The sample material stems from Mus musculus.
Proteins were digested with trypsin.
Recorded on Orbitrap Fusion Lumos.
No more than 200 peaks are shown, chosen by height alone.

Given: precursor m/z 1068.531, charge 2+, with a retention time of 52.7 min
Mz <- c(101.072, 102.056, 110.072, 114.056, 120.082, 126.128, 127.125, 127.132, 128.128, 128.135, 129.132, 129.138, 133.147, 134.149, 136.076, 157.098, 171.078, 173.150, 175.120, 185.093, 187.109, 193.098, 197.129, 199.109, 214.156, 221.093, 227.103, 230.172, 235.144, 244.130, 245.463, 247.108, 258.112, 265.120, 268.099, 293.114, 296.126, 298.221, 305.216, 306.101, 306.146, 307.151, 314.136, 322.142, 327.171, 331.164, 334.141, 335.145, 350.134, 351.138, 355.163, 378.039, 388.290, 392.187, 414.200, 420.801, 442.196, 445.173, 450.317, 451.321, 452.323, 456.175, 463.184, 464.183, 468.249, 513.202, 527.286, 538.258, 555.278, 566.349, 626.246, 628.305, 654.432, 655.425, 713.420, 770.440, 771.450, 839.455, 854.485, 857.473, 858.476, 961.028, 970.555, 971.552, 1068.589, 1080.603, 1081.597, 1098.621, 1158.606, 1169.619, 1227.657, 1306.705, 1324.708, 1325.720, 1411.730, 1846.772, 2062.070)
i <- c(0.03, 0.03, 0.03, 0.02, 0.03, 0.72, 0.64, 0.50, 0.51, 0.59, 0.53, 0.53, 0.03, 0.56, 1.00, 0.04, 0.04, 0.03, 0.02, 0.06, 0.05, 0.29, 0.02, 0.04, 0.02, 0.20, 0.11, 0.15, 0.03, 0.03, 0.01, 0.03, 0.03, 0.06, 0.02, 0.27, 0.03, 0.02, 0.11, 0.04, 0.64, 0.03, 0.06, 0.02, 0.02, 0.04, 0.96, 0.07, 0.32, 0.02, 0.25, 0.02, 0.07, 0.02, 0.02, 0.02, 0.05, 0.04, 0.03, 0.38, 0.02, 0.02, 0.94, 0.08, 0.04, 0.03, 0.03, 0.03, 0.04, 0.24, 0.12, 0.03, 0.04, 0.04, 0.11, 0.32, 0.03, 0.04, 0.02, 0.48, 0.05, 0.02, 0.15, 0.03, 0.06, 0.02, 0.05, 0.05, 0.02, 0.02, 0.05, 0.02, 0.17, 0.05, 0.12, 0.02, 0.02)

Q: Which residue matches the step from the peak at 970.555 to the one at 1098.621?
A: Measured gap 128.066 versus residue mass 128.059: a match to glutamine (Q).

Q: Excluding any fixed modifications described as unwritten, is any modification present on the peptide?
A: Yes. What should be reported: acetylation on the N-terminus and a TMTpro tag on K16.

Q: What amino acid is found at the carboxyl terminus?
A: Lysine, i.e. K.

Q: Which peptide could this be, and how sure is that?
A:
- (+42.01)-AGYEYVSPEQLSGFDK(+304.21) (0.99)

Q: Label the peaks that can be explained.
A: 136.076 -> immonium Y; 334.141 -> b3; 463.184 -> b4; 126.128 -> reporter; 127.125 -> reporter; 306.146 -> a3; 128.135 -> reporter; 134.149 -> reporter; 129.132 -> reporter; 129.138 -> reporter; 128.128 -> reporter; 127.132 -> reporter; 857.473 -> y5; 451.321 -> y1; 770.440 -> y4; 350.134 -> internal GYE; 193.098 -> internal GY-CO; 293.114 -> internal YE; 355.163 -> internal PEQ; 566.349 -> y2; 221.093 -> internal GY; 1324.708 -> y9; 970.555 -> y6; 1411.730 -> y10; 626.246 -> b5; 227.103 -> internal PE; 713.420 -> y3; 305.216 -> whole tag; 464.183 -> b4 isotope; 335.145 -> b3 isotope; 314.136 -> internal SPE; 185.093 -> internal SP; 265.120 -> internal YE-CO; 1081.597 -> y7-NH3; 187.109 -> internal VS; 442.196 -> internal SPEQ; 1098.621 -> y7; 858.476 -> y5 isotope; 1325.720 -> y9 isotope; 1227.657 -> y8; 171.078 -> b2; 555.278 -> internal PEQLS; 445.173 -> b4-H2O; 199.109 -> internal PE-CO; 468.249 -> internal PEQL; 839.455 -> y5-H2O; 157.098 -> internal SP-CO; 102.056 -> immonium E; 101.072 -> immonium Q; 971.552 -> y6 isotope; 307.151 -> a3 isotope; 258.112 -> internal EQ; 296.126 -> internal SPE-H2O; 513.202 -> internal GYEY; 133.147 -> reporter; 771.450 -> y4 isotope; 120.082 -> immonium F; 1306.705 -> y9-H2O; 114.056 -> b1; 1080.603 -> y7-H2O; 456.175 -> internal YEY; 452.323 -> y1 isotope; 351.138 -> internal GYE isotope

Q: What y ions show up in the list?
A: y1, y2, y3, y4, y5, y6, y7, y8, y9 and y10.

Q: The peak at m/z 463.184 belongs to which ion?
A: m/z 463.184 is due to b4, that is, the first 4 residues (AGYE), charge 1+.

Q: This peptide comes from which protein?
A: Ethanolaminephosphotransferase 1 (Selenoi, Q80TA1), residues 2 to 17.